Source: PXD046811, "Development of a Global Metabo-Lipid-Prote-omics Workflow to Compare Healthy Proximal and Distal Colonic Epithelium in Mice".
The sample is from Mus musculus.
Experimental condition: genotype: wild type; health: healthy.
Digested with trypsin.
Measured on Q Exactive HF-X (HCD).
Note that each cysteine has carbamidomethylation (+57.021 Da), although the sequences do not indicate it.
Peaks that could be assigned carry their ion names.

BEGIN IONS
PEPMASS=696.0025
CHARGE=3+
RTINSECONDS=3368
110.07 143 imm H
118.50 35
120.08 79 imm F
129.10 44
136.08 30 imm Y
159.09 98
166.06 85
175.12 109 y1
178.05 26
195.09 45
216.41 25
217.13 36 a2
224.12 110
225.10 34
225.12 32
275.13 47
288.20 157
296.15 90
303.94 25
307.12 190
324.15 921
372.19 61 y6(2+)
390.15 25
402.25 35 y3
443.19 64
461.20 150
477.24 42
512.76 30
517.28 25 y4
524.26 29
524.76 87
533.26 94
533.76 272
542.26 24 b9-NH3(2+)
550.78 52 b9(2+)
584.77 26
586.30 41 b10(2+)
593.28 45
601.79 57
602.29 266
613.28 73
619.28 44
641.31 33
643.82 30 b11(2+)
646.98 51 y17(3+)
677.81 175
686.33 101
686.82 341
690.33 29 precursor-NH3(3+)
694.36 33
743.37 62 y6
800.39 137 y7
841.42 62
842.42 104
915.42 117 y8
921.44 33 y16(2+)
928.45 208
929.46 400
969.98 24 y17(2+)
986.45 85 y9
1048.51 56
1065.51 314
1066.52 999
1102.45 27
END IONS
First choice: FPGIKHEYQAN[Deamidated]GPEDLNR
Probability correct: 95%
PTMs: deamidation on N11; Elemental formula: C92H136N26O30; Calculated mass: 2084.9916 Da; Bonds covered: 9 of 17; Species: Mus musculus